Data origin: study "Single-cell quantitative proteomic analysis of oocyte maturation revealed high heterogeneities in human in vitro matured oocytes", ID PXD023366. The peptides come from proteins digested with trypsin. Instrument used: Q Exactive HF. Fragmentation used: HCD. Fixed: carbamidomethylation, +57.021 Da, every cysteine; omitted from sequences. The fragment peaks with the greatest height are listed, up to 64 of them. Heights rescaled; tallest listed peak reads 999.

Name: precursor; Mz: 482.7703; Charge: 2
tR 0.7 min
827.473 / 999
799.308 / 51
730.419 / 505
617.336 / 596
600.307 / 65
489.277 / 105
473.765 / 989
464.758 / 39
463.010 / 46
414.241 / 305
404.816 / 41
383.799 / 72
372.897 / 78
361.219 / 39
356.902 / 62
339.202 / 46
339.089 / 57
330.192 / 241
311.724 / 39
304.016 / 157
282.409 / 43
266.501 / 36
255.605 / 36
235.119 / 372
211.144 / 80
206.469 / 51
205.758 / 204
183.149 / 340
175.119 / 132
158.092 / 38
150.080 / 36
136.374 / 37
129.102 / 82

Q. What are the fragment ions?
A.
| m/z | ion |
|---|---|
| 175.119 | y1+ |
| 361.219 | y3+ |
| 489.277 | y4+ |
| 617.336 | y5+ |
| 730.419 | y6+ |
| 827.473 | y7+ |
| 414.241 | y7++ |
| 235.119 | b2+ |
| 158.092 | y1-NH3+ |
| 600.307 | y5-NH3+ |
| 330.192 | b3-H2O+ |
| 473.765 | precursor-H2O++ |
| 183.149 | int. PI-CO |
| 211.144 | int. PI |
| 339.202 | int. PIQ |

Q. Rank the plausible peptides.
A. HPIQQVSR (near certain)